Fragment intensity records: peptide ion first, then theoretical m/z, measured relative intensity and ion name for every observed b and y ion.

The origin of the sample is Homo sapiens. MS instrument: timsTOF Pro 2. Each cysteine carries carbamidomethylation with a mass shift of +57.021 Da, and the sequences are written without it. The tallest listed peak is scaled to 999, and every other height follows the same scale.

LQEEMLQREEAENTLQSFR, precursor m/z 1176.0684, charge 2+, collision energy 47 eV
865.453 265 y7
1157.562 958 b9
1194.575 204 y10
1286.604 836 b10
1323.618 999 y11
1357.642 245 b11

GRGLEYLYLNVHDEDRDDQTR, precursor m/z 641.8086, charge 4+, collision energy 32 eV
276.167 523 y2
384.235 257 b4
395.216 266 b7(2+)
395.694 409 y6(2+)
404.225 609 y3
453.207 913 y7(2+)
476.748 590 b8(2+)
513.278 999 b5
517.729 780 y8(2+)
519.252 466 y4
575.242 552 y9(2+)
634.279 780 y5
643.771 514 y10(2+)
676.341 923 b6
693.306 200 y11(2+)
750.327 885 y12(2+)
765.889 238 b13(2+)
789.425 580 b7
790.380 438 y6
806.869 428 y13(2+)
830.410 619 b14(2+)
888.401 761 y14(2+)
944.943 657 y15(2+)
952.489 400 b8
1179.616 114 b10
1278.684 105 b11

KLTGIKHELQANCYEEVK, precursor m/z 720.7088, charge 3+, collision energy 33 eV
246.181 71 y2
375.224 148 y3
389.750 155 b7(2+)
400.255 528 b4
414.184 316 y6(2+)
454.272 367 b8(2+)
471.205 644 y7(2+)
504.266 90 y4
510.814 458 b9(2+)
513.340 168 b5
574.843 677 b10(2+)
610.362 612 b11(2+)
641.434 245 b6
667.330 161 y5
667.383 297 b12(2+)
747.398 232 b13(2+)
760.346 251 y12(2+)
778.493 335 b7
824.393 219 y13(2+)
827.360 284 y6
893.451 155 b15(2+)
907.536 483 b8
909.446 290 y15(2+)
941.403 354 y7
957.973 322 b16(2+)
959.970 999 y16(2+)
1007.507 193 b17(2+)
1012.440 419 y8
1016.512 354 y17(2+)
1140.499 303 y9
1148.679 148 b10
1219.716 284 b11
1253.583 168 y10
1382.626 451 y11
1519.685 264 y12

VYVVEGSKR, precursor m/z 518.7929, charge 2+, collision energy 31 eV
263.139 252 b2
447.267 570 y4
576.310 999 y5
675.378 803 y6
774.447 616 y7
937.510 318 y8

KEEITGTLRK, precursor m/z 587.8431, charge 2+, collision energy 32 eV
303.214 386 y2
387.187 879 b3
416.298 606 y3
500.271 453 b4
517.346 260 y4
574.367 539 y5
601.319 326 b5
658.341 426 b6
675.415 839 y6
788.499 999 y7
917.541 619 y8
1028.573 266 b9
1046.584 546 y9

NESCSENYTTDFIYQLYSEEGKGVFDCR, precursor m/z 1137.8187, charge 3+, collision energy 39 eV
244.093 104 b2
331.125 481 b3
335.150 339 y2
469.729 424 y8(2+)
491.155 490 b4
534.251 500 y9(2+)
578.188 217 b5
597.245 122 y4
642.288 94 y11(2+)
707.230 292 b6
723.820 236 y12(2+)
753.335 207 y6
821.273 434 b7
844.391 396 y14(2+)
925.923 999 y15(2+)
938.451 94 y8
982.465 94 y16(2+)
984.336 198 b8
1055.999 94 y17(2+)
1113.512 358 y18(2+)
1164.036 226 y19(2+)
1214.560 113 y20(2+)
1296.092 132 y21(2+)
1353.113 481 y22(2+)
1461.150 245 y24(2+)
1541.166 245 y25(2+)
1561.611 443 b13
1584.682 537 y26(2+)

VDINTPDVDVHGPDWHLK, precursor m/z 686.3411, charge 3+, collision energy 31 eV
328.187 141 b3
397.256 652 y3
442.230 130 b4
495.251 391 y8(2+)
543.277 815 b5
544.785 890 y9(2+)
583.335 434 y4
603.293 228 b11(2+)
651.833 565 y11(2+)
709.347 282 y12(2+)
755.357 261 b7
757.873 608 y13(2+)
795.415 261 y6
808.397 945 y14(2+)
852.436 489 y7
865.418 304 y15(2+)
921.960 999 y16(2+)
955.955 282 b17(2+)
979.474 619 y17(2+)
989.495 391 y8
1088.564 130 y9
1203.591 304 y10

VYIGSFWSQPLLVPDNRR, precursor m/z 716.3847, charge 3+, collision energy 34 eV
263.139 296 b2
376.223 214 b3
378.709 154 y6(2+)
433.245 373 b4
435.251 357 y7(2+)
445.263 412 y3
540.320 599 y9(2+)
560.290 60 y4
604.349 159 y10(2+)
647.865 577 y11(2+)
657.343 324 y5
740.905 324 y12(2+)
756.411 126 y6
814.439 274 y13(2+)
857.955 401 y14(2+)
869.495 220 y7
886.466 999 y15(2+)
943.008 521 y16(2+)
1024.539 143 y17(2+)
1079.632 115 y9

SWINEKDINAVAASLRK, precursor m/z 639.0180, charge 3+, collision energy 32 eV
274.119 612 b2
323.206 576 y6(2+)
372.740 198 y7(2+)
387.203 126 b3
408.259 999 y8(2+)
503.330 189 y4
550.772 585 b9(2+)
574.367 657 y5
579.336 468 y11(2+)
586.291 486 b10(2+)
635.825 207 b11(2+)
643.383 306 y12(2+)
645.404 441 y6
707.904 315 y13(2+)
744.473 225 y7
764.926 450 y14(2+)
815.510 648 y8
821.468 693 y15(2+)
873.410 198 b7
914.507 414 y16(2+)
929.553 378 y9
986.494 180 b8
1157.664 117 y11
1171.574 360 b10
1414.801 90 y13

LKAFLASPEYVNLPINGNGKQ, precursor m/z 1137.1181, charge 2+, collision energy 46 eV
644.413 806 b6
731.445 999 b7
1054.564 660 y10
1120.604 322 b10
1446.799 725 b13

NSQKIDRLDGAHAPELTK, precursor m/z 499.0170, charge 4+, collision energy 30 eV
248.160 999 y2
490.287 436 y4
564.294 836 b10(2+)
587.340 944 y5
599.812 926 b11(2+)
658.377 654 y6

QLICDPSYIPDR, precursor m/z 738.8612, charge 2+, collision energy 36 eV
242.150 174 b2
355.234 402 b3
387.199 992 y3
500.283 402 y4
515.265 188 b4
630.292 188 b5
663.346 268 y5
727.344 67 b6
750.378 168 y6
847.431 999 y7
962.458 469 y8
1122.488 402 y9
1235.573 442 y10
1348.657 288 y11

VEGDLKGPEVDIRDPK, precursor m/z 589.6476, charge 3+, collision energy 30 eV
244.166 999 y2
401.167 353 b4
486.261 333 y8(2+)
512.769 235 b10(2+)
514.251 617 b5
515.294 108 y4
563.299 744 y10(2+)
627.346 735 y11(2+)
628.378 450 y5
699.367 470 b7
741.402 500 y13(2+)
743.405 411 y6
762.389 901 b14(2+)
769.912 696 y14(2+)
834.434 431 y15(2+)
842.473 333 y7
1068.568 225 y9
1125.590 421 y10
1139.558 98 b11

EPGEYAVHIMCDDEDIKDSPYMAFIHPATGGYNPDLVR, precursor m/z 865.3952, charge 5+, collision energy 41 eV
227.103 300 b2
274.187 327 y2
284.124 309 b3
300.179 590 y5(2+)
387.271 327 y3
442.201 663 b8(2+)
467.243 236 y8(2+)
502.298 836 y4
546.278 754 y10(2+)
564.263 518 b10(2+)
581.796 754 y11(2+)
599.351 908 y5
630.323 881 y12(2+)
698.852 100 y13(2+)
713.394 472 y6
864.447 999 y16(2+)
881.340 191 b15(2+)
883.394 200 b8
929.967 590 y17(2+)
933.479 200 y8
990.500 245 y9
1011.499 263 y18(2+)
1059.443 545 b18(2+)
1060.025 554 y19(2+)
1091.548 200 y10
1161.055 236 y21(2+)
1162.585 445 y11
1225.102 91 y22(2+)
1259.638 490 y12
1396.697 91 y13
1509.781 481 y14
1598.721 200 y28(2+)